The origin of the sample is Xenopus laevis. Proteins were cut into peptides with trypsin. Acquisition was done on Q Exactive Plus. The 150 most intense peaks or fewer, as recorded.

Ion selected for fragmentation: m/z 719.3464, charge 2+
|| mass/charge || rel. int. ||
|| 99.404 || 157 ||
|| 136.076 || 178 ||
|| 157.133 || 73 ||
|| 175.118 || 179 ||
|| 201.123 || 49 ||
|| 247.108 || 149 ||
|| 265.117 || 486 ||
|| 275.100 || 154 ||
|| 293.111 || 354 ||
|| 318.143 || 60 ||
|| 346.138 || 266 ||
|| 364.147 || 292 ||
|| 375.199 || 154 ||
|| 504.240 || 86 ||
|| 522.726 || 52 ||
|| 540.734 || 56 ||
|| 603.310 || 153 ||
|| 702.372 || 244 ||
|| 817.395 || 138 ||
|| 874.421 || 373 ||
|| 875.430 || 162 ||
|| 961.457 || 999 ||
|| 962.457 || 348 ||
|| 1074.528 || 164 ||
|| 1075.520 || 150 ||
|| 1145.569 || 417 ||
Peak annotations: y9+ = 961.457 | a2+ = 265.117 | y11+ = 1145.569 | y8+ = 874.421 | b2+ = 293.111 | y9+ isotope = 962.457 | b3+ = 364.147 | b3-H2O+ = 346.138 | y6+ = 702.372 | y1+ = 175.118 | immonium Y = 136.076 | y10+ = 1074.528 | y8+ isotope = 875.430 | b2-H2O+ = 275.100 | y3+ = 375.199 | y5+ = 603.310 | y7+ = 817.395 | y4+ = 504.240 | int. LS = 201.123
Peptide candidates:
1) EYALSGDVVEAER: confident, 99%
Calculated monoisotopic mass: 1436.6783 Da | Error: -0.1 ppm | Intensity explained: 88% | Bonds covered: 10 of 12 | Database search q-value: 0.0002 | Precursor neutral mass: 1436.678 Da | Order not shown by the fragments: E1-Y2, A11-E12